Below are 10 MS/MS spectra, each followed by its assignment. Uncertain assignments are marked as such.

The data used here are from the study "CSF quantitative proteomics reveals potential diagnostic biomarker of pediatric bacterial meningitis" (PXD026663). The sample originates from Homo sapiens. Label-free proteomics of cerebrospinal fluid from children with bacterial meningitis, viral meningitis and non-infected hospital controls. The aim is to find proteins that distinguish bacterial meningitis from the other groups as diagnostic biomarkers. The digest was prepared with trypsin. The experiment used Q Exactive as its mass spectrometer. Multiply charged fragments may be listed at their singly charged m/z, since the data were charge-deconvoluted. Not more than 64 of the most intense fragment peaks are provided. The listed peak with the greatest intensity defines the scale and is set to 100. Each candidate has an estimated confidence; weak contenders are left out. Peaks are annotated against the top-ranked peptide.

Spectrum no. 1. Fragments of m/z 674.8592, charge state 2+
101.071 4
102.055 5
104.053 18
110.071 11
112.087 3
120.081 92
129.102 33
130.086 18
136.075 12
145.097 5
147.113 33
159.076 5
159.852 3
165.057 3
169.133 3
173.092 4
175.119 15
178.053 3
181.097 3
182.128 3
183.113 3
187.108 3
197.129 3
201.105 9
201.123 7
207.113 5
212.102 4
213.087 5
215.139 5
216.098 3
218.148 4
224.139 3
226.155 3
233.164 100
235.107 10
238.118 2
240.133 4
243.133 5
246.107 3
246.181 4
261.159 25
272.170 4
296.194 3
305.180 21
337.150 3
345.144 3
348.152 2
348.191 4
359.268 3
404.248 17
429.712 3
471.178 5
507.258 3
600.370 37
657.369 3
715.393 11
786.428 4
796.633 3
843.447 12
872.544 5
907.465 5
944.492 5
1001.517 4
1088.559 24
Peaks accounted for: 147.113 (y1), 218.148 (y2), 305.180 (y3), 404.248 (y4), 600.370 (y6), 715.393 (y7), 786.428 (y8), 843.447 (y9), 944.492 (y10), 1001.517 (y11), 1088.559 (y12), 261.159 (b2), 348.191 (b3), 129.102 (y1-H2O), 130.086 (y1-NH3), 201.123 (y2-NH3), 233.164 (a2), 159.076 (int GT), 169.133 (int PV-CO), 187.108 (int VS), 197.129 (int PV), 207.113 (int FS-CO), 213.087 (int DP), 216.098 (int GTG), 235.107 (int FS), 246.107 (int SGT), 296.194 (int PVV), 120.081 (Imm-F)
Best hit: IFSGTGADPVVSAK [99%]
Error: +0.3 ppm
Matched intensity: 74%
Peptide ends: one end was not made by the enzyme

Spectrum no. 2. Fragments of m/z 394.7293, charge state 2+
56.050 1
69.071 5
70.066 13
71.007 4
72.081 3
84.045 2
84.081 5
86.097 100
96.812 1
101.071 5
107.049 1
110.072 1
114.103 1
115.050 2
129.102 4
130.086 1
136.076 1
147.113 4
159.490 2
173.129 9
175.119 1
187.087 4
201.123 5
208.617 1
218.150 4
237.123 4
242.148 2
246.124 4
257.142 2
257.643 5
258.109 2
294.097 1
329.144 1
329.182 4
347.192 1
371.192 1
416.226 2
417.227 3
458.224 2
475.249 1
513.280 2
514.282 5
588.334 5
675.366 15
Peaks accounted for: 147.113 (y1), 218.150 (y2), 347.192 (y3), 475.249 (y4), 588.334 (y5), 675.366 (y6), 201.123 (b2), 129.102 (y1-H2O), 130.086 (y1-NH3), 329.182 (y3-H2O), 458.224 (y4-NH3), 173.129 (a2), 242.148 (int LQ), 258.109 (int QE), 329.144 (int QEA), 371.192 (int LQE), 84.045 (Imm-E-H2O), 84.081 (Imm-K-NH3), 86.097 (Imm-L/I), 101.071 (Imm-Q)
Best hit: ISLQEAK [99%]
Error: +0.1 ppm
Matched intensity: 71%
Peptide ends: one end was not made by the enzyme

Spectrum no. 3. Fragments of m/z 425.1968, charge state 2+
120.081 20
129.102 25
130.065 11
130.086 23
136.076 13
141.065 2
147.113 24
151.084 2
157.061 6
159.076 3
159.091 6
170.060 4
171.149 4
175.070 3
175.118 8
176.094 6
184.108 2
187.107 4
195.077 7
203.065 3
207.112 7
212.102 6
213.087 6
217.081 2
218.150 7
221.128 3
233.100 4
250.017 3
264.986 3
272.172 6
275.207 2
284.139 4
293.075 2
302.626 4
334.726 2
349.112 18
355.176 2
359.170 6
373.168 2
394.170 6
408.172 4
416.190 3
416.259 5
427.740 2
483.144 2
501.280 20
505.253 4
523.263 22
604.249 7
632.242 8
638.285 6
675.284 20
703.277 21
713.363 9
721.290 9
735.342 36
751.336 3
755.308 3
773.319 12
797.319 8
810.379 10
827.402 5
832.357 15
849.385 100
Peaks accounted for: 147.113 (y1), 218.150 (y2), 501.280 (y4), 638.285 (y5), 735.342 (y6), 212.102 (b2), 349.112 (b3), 632.242 (b5), 703.277 (b6), 129.102 (y1-H2O), 130.086 (y1-NH3), 359.170 (y6-H2O^2+), 195.077 (b2-NH3), 184.108 (a2), 604.249 (a5), 675.284 (a6), 416.190 (precursor-H2O^2+), 849.385 (precursor), 355.176 (int PWA), 159.091 (Imm-W)
Best hit: NPDPWAK plus a sodium ion in place of a proton (+21.982 Da), site not determined [90%]

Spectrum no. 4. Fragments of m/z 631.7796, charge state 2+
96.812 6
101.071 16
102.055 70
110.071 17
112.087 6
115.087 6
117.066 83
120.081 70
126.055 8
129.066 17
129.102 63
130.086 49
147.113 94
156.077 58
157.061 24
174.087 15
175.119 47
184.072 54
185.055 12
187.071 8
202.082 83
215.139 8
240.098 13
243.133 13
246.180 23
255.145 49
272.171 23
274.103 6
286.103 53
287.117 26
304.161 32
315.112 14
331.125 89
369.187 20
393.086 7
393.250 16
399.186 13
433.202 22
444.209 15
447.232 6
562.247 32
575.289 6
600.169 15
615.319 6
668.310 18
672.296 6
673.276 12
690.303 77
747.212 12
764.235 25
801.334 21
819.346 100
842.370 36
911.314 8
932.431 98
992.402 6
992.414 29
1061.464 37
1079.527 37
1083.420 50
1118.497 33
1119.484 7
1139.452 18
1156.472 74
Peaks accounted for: 175.119 (y1), 304.161 (y2), 433.202 (y3), 562.247 (y4), 690.303 (y5), 819.346 (y6), 932.431 (y7), 1061.464 (y8), 1118.497 (y9), 202.082 (b2), 331.125 (b3), 444.209 (b4), 672.296 (y5-H2O), 673.276 (y5-NH3), 801.334 (y6-H2O), 184.072 (b2-H2O), 117.066 (a1), 174.087 (a2), 187.071 (int GE), 215.139 (int EL-CO), 243.133 (int EL), 101.071 (Imm-Q), 102.055 (Imm-E), 112.087 (Imm-R-NH3)
Best hit: [Carbamidomethyl]-SGELEQEEER [90%]
Error: +1.9 ppm
Matched intensity: 49%

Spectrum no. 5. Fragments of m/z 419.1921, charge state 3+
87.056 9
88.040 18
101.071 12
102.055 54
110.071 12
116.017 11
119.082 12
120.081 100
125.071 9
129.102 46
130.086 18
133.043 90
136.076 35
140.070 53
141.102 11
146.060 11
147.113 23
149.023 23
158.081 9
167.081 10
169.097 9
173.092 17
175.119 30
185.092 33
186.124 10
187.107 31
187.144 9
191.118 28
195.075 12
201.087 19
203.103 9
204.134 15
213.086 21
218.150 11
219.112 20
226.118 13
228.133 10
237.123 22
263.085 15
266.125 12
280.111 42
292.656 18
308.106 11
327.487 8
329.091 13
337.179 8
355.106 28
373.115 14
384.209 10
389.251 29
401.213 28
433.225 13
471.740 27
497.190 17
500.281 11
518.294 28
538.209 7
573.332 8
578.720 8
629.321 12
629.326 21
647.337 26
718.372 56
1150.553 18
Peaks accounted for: 147.113 (y1), 389.251 (y3), 518.294 (y4), 647.337 (y5), 718.372 (y6), 433.225 (y7^2+), 129.102 (y1-H2O), 130.086 (y1-NH3), 500.281 (y4-H2O), 629.326 (y5-H2O), 213.086 (b2-H2O), 373.115 (b3-H2O), 102.055 (a1), 203.103 (a2), 120.081 (Imm-F), 133.043 (Imm-C(cam))
Best hit: ETC[Carbamidomethyl]FAEEGK[Carbamidomethyl]K [65%]

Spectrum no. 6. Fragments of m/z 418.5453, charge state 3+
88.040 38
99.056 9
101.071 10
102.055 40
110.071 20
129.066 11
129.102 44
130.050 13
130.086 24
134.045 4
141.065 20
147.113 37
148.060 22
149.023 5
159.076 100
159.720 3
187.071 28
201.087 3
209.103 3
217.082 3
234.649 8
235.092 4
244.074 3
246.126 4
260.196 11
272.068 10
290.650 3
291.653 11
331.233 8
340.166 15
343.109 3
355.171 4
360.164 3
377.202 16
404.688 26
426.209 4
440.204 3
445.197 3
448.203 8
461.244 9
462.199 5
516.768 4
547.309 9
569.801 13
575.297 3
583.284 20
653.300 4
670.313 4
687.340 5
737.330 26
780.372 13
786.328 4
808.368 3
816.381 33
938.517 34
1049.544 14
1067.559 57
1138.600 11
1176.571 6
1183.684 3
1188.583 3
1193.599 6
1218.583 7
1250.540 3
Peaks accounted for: 147.113 (y1), 260.196 (y2), 331.233 (y3), 234.649 (y4^2+), 938.517 (y8), 1067.559 (y9), 1138.600 (y10), 569.801 (y10^2+), 187.071 (b2), 462.199 (b8^2+), 129.102 (y1-H2O), 130.086 (y1-NH3), 461.244 (y8-NH3^2+), 1049.544 (y9-H2O), 88.040 (a1), 159.076 (a2), 201.087 (int AE), 209.103 (int HA), 101.071 (Imm-Q), 102.055 (Imm-E), 110.071 (Imm-H)
Best hit: DAEQRGEHALK [99%]
Error: -1.5 ppm
Matched intensity: 59%
Peptide ends: one end was not made by the enzyme

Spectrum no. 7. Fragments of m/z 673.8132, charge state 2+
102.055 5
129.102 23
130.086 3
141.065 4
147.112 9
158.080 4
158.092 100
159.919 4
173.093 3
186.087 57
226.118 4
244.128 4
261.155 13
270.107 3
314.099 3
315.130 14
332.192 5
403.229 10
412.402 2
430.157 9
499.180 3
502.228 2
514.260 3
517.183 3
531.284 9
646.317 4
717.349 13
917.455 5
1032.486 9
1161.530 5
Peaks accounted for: 147.112 (y1), 261.155 (y2), 332.192 (y3), 403.229 (y4), 531.284 (y5), 646.317 (y6), 717.349 (y7), 917.455 (y9), 1032.486 (y10), 1161.530 (y11), 186.087 (b2), 315.130 (b3), 430.157 (b4), 517.183 (b5), 129.102 (y1-H2O), 130.086 (y1-NH3), 244.128 (y2-NH3), 514.260 (y5-NH3), 499.180 (b5-H2O), 158.092 (a2), 102.055 (Imm-E)
Best hit: [Carbamidomethyl]-GAEDSLADQAANK [75%]

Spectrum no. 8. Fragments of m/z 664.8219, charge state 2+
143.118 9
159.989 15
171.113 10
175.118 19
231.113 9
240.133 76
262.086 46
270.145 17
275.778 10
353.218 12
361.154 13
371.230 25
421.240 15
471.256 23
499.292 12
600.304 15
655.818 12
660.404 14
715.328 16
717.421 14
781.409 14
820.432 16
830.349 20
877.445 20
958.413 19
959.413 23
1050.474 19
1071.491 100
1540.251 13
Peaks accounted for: 715.328 (y6), 830.349 (y7), 958.413 (y8), 1071.491 (y9), 600.304 (y10^2+), 371.230 (b3), 499.292 (b4), 1050.474 (b9), 240.133 (b2-H2O), 353.218 (b3-H2O), 655.818 (precursor-H2O^2+), 143.118 (int LG-CO), 171.113 (int LG)
Best hit: EKLQDEDLGFL and a sodium ion in place of a proton (+21.982 Da), position not fixed by the fragments [90%]

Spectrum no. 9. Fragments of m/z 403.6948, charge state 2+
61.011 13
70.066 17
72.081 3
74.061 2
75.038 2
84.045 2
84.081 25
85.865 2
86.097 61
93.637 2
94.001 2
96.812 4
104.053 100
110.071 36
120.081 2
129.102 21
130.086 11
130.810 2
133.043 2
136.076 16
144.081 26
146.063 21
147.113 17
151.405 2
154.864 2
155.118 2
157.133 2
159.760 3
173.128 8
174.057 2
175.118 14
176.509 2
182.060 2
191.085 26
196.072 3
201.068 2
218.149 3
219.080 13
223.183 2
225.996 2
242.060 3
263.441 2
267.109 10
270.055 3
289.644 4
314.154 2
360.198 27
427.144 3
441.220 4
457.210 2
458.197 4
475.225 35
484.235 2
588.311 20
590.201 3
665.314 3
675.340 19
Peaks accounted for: 175.118 (y1), 360.198 (y3), 475.225 (y4), 588.311 (y5), 675.340 (y6), 219.080 (b2), 458.197 (y4-NH3), 201.068 (b2-H2O), 314.154 (b3-H2O), 191.085 (a2), 84.045 (Imm-Q-NH3), 86.097 (Imm-L/I), 104.053 (Imm-M)
Best hit: MSLN[Deamidated]GQR [99%]
Error: -0.2 ppm
Matched intensity: 52%

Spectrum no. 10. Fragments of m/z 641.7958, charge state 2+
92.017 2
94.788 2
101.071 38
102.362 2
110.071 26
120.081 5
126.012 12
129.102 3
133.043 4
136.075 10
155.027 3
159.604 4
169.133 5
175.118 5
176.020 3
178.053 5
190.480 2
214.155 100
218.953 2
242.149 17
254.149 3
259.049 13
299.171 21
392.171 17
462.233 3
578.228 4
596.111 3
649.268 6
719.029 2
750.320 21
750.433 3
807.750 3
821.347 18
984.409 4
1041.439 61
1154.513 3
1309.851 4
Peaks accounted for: 175.118 (y1), 392.171 (y3), 578.228 (y5), 649.268 (y6), 750.320 (y7), 821.347 (y8), 984.409 (y9), 1041.439 (y10), 1154.513 (y11), 242.149 (b2), 299.171 (b3), 462.233 (b4), 101.071 (a1), 214.155 (a2), 133.043 (Imm-C(cam)), 136.075 (Imm-Y)
Best hit: [Carbamidomethyl]-AIGYATAADC[Carbamidomethyl]GR [85%]
Error: -0.1 ppm
Matched intensity: 75%